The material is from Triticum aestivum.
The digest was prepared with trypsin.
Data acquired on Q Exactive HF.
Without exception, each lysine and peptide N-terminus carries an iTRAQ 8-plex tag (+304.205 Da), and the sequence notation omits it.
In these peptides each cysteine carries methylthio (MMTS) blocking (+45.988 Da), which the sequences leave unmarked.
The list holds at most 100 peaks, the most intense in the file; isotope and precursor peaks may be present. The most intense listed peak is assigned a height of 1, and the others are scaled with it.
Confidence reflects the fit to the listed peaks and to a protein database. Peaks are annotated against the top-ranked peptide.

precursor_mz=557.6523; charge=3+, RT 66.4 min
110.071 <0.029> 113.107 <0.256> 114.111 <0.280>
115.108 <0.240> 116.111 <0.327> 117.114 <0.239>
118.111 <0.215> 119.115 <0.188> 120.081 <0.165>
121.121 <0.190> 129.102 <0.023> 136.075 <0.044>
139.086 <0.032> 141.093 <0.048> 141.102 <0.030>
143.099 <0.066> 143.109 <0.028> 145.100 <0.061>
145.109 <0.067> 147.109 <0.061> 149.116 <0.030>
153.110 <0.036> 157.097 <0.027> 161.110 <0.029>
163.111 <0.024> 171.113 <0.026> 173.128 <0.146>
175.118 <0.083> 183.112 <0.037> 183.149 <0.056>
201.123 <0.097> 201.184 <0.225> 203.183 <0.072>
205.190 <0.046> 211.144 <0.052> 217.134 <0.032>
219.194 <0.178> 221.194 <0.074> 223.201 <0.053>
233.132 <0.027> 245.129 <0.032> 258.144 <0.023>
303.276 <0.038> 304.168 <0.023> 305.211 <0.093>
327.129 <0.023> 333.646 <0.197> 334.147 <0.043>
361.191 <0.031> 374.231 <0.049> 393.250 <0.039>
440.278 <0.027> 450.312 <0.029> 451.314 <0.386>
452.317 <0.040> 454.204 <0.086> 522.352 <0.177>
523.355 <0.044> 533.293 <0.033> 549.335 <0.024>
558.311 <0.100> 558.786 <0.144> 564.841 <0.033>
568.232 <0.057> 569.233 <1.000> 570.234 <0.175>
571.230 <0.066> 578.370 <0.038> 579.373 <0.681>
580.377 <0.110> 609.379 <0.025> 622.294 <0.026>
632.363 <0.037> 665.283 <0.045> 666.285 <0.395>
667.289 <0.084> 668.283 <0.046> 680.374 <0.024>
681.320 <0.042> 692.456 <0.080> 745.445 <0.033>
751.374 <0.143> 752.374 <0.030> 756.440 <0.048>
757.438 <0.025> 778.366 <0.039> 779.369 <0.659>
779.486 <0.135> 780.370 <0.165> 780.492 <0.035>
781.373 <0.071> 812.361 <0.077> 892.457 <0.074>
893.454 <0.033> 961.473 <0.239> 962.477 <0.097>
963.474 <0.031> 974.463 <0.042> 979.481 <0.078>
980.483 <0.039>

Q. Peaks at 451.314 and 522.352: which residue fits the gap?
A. Delta = 71.038; match: alanine (A) (residue mass 71.037).

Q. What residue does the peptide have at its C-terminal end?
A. That is lysine (K).

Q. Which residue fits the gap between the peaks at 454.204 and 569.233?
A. The spacing comes out at 115.029. That corresponds to aspartate (D), residue mass 115.027.

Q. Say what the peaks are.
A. [(113.107, "tag reporter"), (114.111, "tag reporter"), (115.108, "tag reporter"), (116.111, "tag reporter"), (117.114, "tag reporter"), (118.111, "tag reporter"), (119.115, "tag reporter"), (121.121, "tag reporter"), (171.113, "internal LG"), (173.128, "internal LS-CO"), (183.112, "internal LS-H2O"), (183.149, "internal PL-CO"), (201.123, "internal LS"), (211.144, "internal PL"), (258.144, "internal SLG"), (305.211, "cleaved tag"), (451.314, "y1"), (452.317, "y1 iso1"), (454.204, "b1"), (522.352, "y2"), (523.355, "y2 iso1"), (569.233, "b2"), (570.234, "b2 iso1"), (579.373, "y3"), (580.377, "y3 iso1"), (666.285, "b3"), (667.289, "b3 iso1"), (692.456, "y4"), (751.374, "a4"), (752.374, "a4 iso1"), (779.369, "b4"), (779.486, "y5"), (780.370, "b4 iso1"), (780.492, "y5 iso1"), (781.373, "b4 iso2"), (892.457, "b5"), (893.454, "b5 iso1"), (961.473, "b6-H2O"), (962.477, "b6-H2O iso1"), (963.474, "b6-H2O iso2"), (979.481, "b6"), (980.483, "b6 iso1")]

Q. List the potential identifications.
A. CDPLLSLGAK (99%)

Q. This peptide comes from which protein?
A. Glyoxylate/succinic semialdehyde reductase 2, chloroplastic (LOC123078433, A0A3B6GSI8), residues 80 to 89 (not unique: other genes encoding it, 3).

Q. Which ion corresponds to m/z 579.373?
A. Identity of m/z 579.373: y3 - the last 3 residues (GAK), charge 1+.

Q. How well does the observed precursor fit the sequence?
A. Error in ppm: -0.4 (calculated m/z 557.6525).

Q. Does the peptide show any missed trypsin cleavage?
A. Zero missed sites.